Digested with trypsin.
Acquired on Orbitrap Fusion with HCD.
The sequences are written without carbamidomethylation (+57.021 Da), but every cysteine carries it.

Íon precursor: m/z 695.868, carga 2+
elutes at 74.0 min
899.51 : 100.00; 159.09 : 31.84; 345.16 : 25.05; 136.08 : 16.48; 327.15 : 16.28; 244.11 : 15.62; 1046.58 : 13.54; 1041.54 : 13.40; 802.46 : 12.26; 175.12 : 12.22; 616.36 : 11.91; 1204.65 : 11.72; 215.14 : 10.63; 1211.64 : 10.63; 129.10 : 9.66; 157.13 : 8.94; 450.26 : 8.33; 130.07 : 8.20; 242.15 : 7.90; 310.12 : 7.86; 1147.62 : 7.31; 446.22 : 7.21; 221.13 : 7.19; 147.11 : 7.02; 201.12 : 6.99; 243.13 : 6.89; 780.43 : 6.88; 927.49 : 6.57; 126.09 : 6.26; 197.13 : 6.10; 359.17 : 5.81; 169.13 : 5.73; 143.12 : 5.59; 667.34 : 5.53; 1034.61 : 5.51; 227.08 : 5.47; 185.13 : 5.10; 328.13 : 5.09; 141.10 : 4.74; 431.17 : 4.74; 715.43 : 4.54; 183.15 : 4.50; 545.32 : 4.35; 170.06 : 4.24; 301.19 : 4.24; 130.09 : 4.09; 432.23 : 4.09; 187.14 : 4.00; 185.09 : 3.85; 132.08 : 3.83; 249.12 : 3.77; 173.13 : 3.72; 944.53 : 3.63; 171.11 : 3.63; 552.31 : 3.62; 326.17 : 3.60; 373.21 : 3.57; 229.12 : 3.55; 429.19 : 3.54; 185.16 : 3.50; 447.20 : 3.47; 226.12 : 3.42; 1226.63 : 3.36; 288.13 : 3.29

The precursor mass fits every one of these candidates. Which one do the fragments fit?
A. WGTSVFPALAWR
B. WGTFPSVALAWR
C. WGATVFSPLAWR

Pick B, WGTFPSVALAWR. Looking at matched b and y ions, we get 9 for A, 13 for B and 6 for C.

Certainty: high, 99%
Interpreted peaks: VA-CO internal 143.12 | AL-CO internal 157.13 | immonium W 159.09 | VA internal 171.11 | y1 175.12 | PS internal 185.09 | AL internal 185.13 | TF-CO internal 221.13 | b2 244.11 | TF internal 249.12 | b3-H2O 327.15 | b3 345.16 | y3 432.23 | y8^2 450.26 | y4 545.32 | y5 616.36 | y6 715.43 | y7 802.46 | y8 899.51 | y9 1046.58 | y10 1147.62 | y11 1204.65